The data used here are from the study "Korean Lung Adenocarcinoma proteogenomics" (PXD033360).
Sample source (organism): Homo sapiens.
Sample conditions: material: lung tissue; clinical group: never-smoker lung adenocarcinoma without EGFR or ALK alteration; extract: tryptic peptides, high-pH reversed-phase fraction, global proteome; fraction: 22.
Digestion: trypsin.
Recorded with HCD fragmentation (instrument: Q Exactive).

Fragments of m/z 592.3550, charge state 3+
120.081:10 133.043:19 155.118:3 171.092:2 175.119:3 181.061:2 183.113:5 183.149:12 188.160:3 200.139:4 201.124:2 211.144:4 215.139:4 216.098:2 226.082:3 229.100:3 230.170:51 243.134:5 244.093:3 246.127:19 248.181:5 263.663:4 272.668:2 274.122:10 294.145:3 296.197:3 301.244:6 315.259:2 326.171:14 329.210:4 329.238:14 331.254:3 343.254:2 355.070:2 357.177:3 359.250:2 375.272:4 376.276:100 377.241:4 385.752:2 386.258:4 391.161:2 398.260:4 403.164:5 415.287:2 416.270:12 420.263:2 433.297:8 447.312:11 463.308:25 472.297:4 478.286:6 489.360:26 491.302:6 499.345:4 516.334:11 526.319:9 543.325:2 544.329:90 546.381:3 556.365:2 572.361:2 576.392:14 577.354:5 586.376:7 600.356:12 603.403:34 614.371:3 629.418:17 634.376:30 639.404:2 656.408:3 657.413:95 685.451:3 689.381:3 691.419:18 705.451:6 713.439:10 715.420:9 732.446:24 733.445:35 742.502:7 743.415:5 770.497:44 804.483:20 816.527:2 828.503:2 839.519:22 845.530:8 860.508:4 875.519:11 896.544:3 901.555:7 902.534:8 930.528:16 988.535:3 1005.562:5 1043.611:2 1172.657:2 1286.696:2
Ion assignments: 133.043 = immonium C(cam); 215.139 = int LE-CO; 216.098 = int SQ; 226.082 = int EN-H2O; 230.170 = whole tag; 243.134 = int LE; 244.093 = int EN; 246.127 = int LC(cam)-CO; 274.122 = int LC(cam); 301.244 = a1; 329.238 = b1; 357.177 = int LEN; 359.250 = y1-NH3; 376.276 = y1; 398.260 = b2-H2O; 403.164 = int C(cam)LE; 416.270 = b2; 489.360 = y2; 516.334 = a3; 526.319 = b3-H2O; 544.329 = b3; 586.376 = y3-NH3; 603.403 = y3; 629.418 = a4; 639.404 = b4-H2O; 657.413 = b4; 715.420 = y4-NH3; 732.446 = y4; 742.502 = a5; 770.497 = b5; 828.503 = y5-NH3; 845.530 = y5; 902.534 = a6; 930.528 = b6; 988.535 = y6-NH3; 1005.562 = y6; 1043.611 = b7; 1172.657 = b8; 1286.696 = b9
Likeliest peptide: (tmt)-VSQLLC(cam)LENIK(tmt)
Reliability: 99%
Competing matches: n/a
Modifications: a TMT 6/10/11-plex tag on the N-terminus, carbamidomethylation on C6 and a TMT 6/10/11-plex tag on K11; Molecular formula: C73[13C]8H141N17[15N]2O22S; Calculated monoisotopic mass: 1774.0428 Da; Mass error: +0.2 ppm; Share of listed intensity explained: 63%; Backbone bonds with an ion: 10 of 10; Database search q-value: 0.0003; From protein: ADP-ribosylation factor-like protein 6 (ARL6, Q9H0F7); Protein positions: 143-153; Species: Homo sapiens; Observed mass: 1774.043 Da; Residues the ladder does not order: none
Looks chimeric with: (tmt)-LEQLFQDEVAK(tmt)/3 at m/z 593.34, with 447.312 = y2; 472.297 = b2; 546.381 = y3; 600.356 = b3; 713.439 = b4; 860.508 = b5